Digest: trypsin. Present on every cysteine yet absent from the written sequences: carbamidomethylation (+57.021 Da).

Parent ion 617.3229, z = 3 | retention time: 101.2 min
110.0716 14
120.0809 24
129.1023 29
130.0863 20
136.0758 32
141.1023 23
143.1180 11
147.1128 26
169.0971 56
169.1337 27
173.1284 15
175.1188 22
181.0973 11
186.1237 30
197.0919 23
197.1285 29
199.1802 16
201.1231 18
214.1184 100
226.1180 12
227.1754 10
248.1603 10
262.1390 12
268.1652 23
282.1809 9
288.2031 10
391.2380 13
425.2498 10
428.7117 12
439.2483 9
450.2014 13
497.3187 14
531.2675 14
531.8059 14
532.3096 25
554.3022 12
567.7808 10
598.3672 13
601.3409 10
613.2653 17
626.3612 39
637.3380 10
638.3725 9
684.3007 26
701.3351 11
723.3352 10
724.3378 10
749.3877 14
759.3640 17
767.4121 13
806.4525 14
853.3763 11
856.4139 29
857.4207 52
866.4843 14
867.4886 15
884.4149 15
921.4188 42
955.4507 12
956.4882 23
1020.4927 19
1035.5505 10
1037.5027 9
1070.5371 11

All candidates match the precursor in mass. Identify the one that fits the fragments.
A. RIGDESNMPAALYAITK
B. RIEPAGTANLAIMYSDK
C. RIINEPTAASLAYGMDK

Option C, RIINEPTAASLAYGMDK.

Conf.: 99%
Fragment assignments: 147.1128 -> y1, 262.1390 -> y2, 197.0919 -> y3^2, 450.2014 -> y4, 613.2653 -> y5, 684.3007 -> y6, 884.4149 -> y8, 955.4507 -> y9, 497.3187 -> b4, 626.3612 -> b5, 129.1023 -> y1-H2O, 130.0863 -> y1-NH3, 806.4525 -> b7-H2O, 439.2483 -> b8-H2O^2, 1035.5505 -> b10-H2O, 598.3672 -> a5, 136.0758 -> immonium Y